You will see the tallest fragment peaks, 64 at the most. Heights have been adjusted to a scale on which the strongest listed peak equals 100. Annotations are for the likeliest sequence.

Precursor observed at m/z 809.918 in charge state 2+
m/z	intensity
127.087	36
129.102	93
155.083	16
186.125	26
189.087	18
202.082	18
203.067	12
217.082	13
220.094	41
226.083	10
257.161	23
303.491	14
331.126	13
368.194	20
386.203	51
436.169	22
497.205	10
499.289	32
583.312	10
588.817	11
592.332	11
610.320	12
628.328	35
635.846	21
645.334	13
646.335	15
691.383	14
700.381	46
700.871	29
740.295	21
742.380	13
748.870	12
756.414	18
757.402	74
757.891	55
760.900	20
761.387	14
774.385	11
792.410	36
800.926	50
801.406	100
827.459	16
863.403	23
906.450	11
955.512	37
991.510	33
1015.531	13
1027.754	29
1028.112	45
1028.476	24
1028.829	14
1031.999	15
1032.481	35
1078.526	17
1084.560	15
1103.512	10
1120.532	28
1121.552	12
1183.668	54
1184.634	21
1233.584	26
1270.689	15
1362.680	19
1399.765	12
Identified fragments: y2+ +NS (220.094); y4+ +SE (436.169); y8+ (863.403); y9+ +K (991.510); y10+ +E (1120.532); y12+ +EL (1362.680); y14++ +GK (774.385); b3+ +AGK (257.161); b4+ +E (386.203); b5+ +L (499.289); b6+ +E (628.328); b7+ +K (756.414); b8+ +A (827.459); b11+ +KEV (1183.668); b11++ (592.332); b12+ +S (1270.689); b12++ (635.846); b13+ +E (1399.765); b13++ (700.381); b14++ +N (757.402); y2-H2O+ (202.082); y2-NH3+ (203.067); y3-H2O+ (331.126); y10-NH3+ (1103.512); b4-H2O+ (368.194); b6-H2O+ (610.320); b13-H2O++ (691.383); b14-NH3++ (748.870); precursor-H2O++ (800.926); precursor-NH3++ (801.406); int GK (186.125); int SE-CO (189.087); int SE (217.082)
Putative peptide: AGKELEKAKEVSENS [very high]
Molecular formula: C67H115N19O27 | Calculated monoisotopic mass: 1617.8210 Da | Matched intensity: 55% | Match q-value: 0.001 | Species: Homo sapiens | Measured neutral mass: 1617.821 Da

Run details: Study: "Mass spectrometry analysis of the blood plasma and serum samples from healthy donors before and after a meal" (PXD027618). This sample is of Homo sapiens origin. Healthy donors gave serum before a meal and 3, 5, 7 and 9 h after a meal to follow how microbiota-derived (non-human) peptides in the bloodstream change over time after food intake. Serum peptidomes were searched against a combined human and human-microbiota protein database. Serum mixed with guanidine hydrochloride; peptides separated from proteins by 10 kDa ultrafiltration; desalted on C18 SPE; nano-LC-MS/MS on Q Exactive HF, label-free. The peptides were analyzed without enzymatic digestion. The instrument in this experiment was Q Exactive HF.